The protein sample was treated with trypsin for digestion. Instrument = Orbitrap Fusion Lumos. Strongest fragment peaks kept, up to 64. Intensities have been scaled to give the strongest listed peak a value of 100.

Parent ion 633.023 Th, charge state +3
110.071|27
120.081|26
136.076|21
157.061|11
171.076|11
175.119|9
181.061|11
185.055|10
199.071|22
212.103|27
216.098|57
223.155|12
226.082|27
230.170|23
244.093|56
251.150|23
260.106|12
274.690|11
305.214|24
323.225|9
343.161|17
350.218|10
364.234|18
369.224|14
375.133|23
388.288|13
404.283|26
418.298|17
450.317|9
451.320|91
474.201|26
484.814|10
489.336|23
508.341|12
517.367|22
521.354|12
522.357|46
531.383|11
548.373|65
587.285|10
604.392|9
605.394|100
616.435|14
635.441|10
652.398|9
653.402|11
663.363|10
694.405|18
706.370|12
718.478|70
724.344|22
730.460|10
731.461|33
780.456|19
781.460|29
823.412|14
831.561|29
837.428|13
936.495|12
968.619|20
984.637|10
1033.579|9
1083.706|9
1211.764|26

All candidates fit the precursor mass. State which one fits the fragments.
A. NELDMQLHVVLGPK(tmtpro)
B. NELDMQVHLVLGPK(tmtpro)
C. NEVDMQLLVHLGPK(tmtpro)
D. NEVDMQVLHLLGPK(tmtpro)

D. The matched b and y ions number 6 for A, 6 for B, 7 for C and 10 for D.

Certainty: 99%
Annotated peaks:
451.320 → y1
548.373 → y2
274.690 → y2(2+)
605.394 → y3
718.478 → y4
831.561 → y5
968.619 → y6
484.814 → y6(2+)
244.093 → b2
343.161 → b3
226.082 → b2-H2O
216.098 → a2
223.155 → internal LH-CO
251.150 → internal LH
260.106 → internal MQ
350.218 → internal VLH
364.234 → internal LHL
375.133 → internal DMQ
474.201 → internal VDMQ
110.071 → immonium H
305.214 → whole tag